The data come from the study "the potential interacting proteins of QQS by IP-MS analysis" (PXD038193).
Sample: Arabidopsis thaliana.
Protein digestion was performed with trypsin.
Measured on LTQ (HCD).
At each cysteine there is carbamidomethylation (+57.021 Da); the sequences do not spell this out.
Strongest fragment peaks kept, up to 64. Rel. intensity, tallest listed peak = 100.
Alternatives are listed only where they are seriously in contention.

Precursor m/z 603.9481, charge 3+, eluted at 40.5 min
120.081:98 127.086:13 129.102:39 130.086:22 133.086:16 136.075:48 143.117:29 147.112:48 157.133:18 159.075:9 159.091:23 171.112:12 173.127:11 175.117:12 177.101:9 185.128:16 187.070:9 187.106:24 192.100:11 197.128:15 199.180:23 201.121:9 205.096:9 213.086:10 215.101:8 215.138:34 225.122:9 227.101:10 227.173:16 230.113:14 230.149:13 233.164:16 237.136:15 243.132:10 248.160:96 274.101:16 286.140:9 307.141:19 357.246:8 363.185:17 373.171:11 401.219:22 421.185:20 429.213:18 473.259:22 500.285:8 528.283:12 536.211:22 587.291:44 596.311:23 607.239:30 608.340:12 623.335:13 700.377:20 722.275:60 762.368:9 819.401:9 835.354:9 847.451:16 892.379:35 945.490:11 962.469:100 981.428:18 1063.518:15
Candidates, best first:
  EIGFVSADVGLDADNCK [0.99]
Elemental formula: C76H120N20O29S
Error: -1.4 ppm
Share of listed intensity explained: 37%
Bonds covered: 9 of 16
Species: Arabidopsis thaliana
Observed mass: 1808.822 Da
Identified fragments: 120.081 -> imm(F), 129.102 -> y1-H2O, 130.086 -> y1-NH3, 147.112 -> y1, 215.138 -> a2, 225.122 -> b2-H2O, 243.132 -> b2, 274.101 -> internal-SAD, 286.140 -> internal-ADV, 307.141 -> y2, 373.171 -> internal-VSAD, 421.185 -> y3, 429.213 -> b4-H2O, 528.283 -> b5-H2O, 536.211 -> y4, 607.239 -> y5, 722.275 -> y6, 835.354 -> y7, 892.379 -> y8